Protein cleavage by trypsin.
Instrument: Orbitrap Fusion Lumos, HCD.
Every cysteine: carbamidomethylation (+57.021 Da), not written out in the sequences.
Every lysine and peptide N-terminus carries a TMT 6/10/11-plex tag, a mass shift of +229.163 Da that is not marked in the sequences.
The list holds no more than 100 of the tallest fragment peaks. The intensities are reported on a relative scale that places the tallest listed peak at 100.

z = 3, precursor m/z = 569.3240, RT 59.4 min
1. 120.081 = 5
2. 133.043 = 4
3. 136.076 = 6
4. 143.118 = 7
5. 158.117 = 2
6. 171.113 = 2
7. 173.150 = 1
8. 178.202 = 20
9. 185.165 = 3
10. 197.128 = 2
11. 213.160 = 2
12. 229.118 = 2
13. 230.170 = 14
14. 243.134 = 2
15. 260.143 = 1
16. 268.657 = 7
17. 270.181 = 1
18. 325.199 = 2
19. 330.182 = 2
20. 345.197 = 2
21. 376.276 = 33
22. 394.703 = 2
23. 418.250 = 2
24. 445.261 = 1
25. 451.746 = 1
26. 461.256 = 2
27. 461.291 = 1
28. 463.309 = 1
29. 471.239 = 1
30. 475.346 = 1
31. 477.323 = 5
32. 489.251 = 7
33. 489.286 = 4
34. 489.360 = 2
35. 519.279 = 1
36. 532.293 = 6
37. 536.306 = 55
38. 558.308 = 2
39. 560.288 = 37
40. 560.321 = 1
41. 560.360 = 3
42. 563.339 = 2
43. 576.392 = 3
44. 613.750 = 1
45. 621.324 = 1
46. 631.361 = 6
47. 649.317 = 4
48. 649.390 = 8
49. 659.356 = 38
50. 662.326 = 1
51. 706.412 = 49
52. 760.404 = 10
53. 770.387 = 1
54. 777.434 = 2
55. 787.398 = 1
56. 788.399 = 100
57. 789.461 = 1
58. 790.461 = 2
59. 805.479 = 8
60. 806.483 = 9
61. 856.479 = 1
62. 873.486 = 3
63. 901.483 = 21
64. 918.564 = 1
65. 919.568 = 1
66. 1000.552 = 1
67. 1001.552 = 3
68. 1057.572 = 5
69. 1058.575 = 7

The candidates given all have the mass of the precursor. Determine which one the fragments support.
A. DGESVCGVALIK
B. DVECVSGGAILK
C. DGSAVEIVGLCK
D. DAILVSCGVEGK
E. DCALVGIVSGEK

Answer: C (DGSAVEIVGLCK).

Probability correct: 99%
Explained peaks: imm. C(cam) (133.043), internal AV-CO (143.118), internal AV (171.113), internal IV-CO (185.165), internal IV (213.160), internal VE (229.118), whole tag (230.170), internal EI (243.134), y2-NH3²⁺ (260.143), y2²⁺ (268.657), internal IVG (270.181), y3²⁺ (325.199), b1 (345.197), y1 (376.276), a3 (461.256), b3-H2O (471.239), b3 (489.251), y2-NH3 (519.279), a4 (532.293), y2 (536.306), b4 (560.288), a5 (631.361), y3 (649.390), b5 (659.356), y4 (706.412), a6 (760.404), b6-H2O (770.387), b6 (788.399), y5 (805.479), a7 (873.486), b7 (901.483), y6 (918.564), y6+i (919.568), b8 (1000.552), b9 (1057.572)